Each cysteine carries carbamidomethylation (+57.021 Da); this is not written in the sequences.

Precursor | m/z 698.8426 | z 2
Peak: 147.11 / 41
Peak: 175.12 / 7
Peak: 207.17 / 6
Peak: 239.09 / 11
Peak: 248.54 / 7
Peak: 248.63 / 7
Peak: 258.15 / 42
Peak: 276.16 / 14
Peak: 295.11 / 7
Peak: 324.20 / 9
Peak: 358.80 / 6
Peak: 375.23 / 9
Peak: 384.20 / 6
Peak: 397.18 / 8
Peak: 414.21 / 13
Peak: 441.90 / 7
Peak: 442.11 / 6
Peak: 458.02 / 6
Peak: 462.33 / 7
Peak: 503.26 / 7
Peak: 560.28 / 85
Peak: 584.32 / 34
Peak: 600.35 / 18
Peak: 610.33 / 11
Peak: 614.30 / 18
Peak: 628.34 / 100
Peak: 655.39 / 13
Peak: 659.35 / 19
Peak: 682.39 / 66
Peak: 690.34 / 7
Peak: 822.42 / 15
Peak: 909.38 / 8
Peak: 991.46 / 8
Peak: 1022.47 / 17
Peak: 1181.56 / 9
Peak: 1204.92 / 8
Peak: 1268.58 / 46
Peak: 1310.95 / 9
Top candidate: KSFGNDEMLVEK
Certainty: 99%
Other contenders: -
PTMs: none
Chemical formula: C60H97N15O21S
Matched intensity: 27%
Bonds covered: 6 of 11
Protein match: Methylcrotonoyl-CoA carboxylase subunit alpha, mitochondrial (mccc-1, O45430)
Position in protein: 207-218
Taxon: Caenorhabditis elegans
Observed mass: 1395.671 Da
Explained peaks: {"y1": 147.11, "y2": 276.16, "y3": 375.23, "y10": 1181.56, "y11": 1268.58, "b8": 909.38, "b9": 1022.47, "y2-H2O": 258.15, "parent-NH3++": 690.34}

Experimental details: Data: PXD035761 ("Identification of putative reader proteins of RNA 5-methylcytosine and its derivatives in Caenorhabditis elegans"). Sample organism: Caenorhabditis elegans. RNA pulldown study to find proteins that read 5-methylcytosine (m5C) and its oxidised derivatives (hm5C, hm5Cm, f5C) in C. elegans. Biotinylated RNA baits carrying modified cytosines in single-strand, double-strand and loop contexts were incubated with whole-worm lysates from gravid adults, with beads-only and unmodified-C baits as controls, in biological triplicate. The proteins were cleaved with trypsin. The instrument in this experiment was Q Exactive. Charge deconvolution was applied to those fragments whose charge was readable.